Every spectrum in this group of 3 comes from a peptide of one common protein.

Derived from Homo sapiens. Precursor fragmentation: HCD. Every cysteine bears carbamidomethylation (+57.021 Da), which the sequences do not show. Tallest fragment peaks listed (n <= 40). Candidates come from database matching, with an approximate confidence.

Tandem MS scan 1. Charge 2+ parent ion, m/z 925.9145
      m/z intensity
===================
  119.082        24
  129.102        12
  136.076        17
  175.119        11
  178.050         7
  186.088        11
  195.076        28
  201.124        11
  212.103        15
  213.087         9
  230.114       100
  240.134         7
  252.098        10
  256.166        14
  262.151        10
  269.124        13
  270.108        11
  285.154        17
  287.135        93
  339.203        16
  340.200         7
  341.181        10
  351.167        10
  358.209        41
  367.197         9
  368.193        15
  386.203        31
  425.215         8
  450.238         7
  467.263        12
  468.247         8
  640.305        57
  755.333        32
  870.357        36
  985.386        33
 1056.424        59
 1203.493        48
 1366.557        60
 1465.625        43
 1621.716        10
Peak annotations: 175.12 is y1, 262.15 is y2, 425.22 is y3, 640.31 is y5, 755.33 is y6, 870.36 is y7, 985.39 is y8, 1056.42 is y9, 1203.49 is y10, 1366.56 is y11, 1465.63 is y12, 1621.72 is y14, 230.11 is b2, 287.14 is b3, 386.20 is b4, 212.10 is b2-H2O, 213.09 is b2-NH3, 269.12 is b3-H2O, 270.11 is b3-NH3, 368.19 is b4-H2O, 467.26 is b5-H2O, 468.25 is b5-NH3, 358.21 is a4, 186.09 is QG internal, 256.17 is GVV internal, 285.15 is QGV internal, 136.08 is Y immonium
Shortlist: {"TQGVVYFADDDNTYSR": "secure, 99%"}

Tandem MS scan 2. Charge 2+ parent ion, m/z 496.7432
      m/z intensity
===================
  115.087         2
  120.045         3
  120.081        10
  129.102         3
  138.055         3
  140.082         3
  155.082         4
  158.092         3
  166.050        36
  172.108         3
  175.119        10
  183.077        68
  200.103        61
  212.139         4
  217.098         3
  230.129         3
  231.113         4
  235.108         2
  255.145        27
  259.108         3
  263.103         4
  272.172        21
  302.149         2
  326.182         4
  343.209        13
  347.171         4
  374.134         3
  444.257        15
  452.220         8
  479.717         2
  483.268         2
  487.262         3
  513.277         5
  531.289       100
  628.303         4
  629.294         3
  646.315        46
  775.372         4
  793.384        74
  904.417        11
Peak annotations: 175.12 is y1, 272.17 is y2, 343.21 is y3, 444.26 is y4, 531.29 is y5, 646.32 is y6, 793.38 is y7, 200.10 is b2, 347.17 is b3, 158.09 is y1-NH3, 255.15 is y2-NH3, 326.18 is y3-NH3, 513.28 is y5-H2O, 628.30 is y6-H2O, 629.29 is y6-NH3, 775.37 is y7-H2O, 904.42 is y8-NH3, 452.22 is y8-H2O^2, 183.08 is b2-NH3, 172.11 is a2, 235.11 is FD-CO internal, 263.10 is FD internal, 120.08 is F immonium
Shortlist: {"AQFDSTAPR": "secure, 99%"}

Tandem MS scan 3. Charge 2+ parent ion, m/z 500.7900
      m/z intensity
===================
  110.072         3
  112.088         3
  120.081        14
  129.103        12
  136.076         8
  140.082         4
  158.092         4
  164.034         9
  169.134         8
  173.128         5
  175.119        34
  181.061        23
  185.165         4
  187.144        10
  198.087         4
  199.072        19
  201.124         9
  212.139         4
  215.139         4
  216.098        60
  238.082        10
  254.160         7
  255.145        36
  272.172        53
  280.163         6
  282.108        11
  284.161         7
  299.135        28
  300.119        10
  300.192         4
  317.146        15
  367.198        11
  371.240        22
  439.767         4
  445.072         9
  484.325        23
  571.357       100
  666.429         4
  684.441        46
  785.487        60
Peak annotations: 175.12 is y1, 272.17 is y2, 371.24 is y3, 484.33 is y4, 571.36 is y5, 684.44 is y6, 785.49 is y7, 216.10 is b2, 317.15 is b3, 158.09 is y1-NH3, 254.16 is y2-H2O, 255.15 is y2-NH3, 666.43 is y6-H2O, 198.09 is b2-H2O, 199.07 is b2-NH3, 299.14 is b3-H2O, 300.12 is b3-NH3, 173.13 is LS-CO internal, 187.14 is TL-CO internal, 201.12 is LS internal, 215.14 is TL internal, 300.19 is SLV internal, 112.09 is R-NH3 immonium
Shortlist: {"SQTLSLVPR": "probable, 90%"}

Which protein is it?
Galactosylgalactosylxylosylprotein 3-beta-glucuronosyltransferase 3 (B3GAT3, O94766).

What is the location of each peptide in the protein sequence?
SQTLSLVPR (97-105), TQGVVYFADDDNTYSR (186-201), AQFDSTAPR (269-277).

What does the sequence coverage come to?
Out of 335 residues, 34; that is 10%.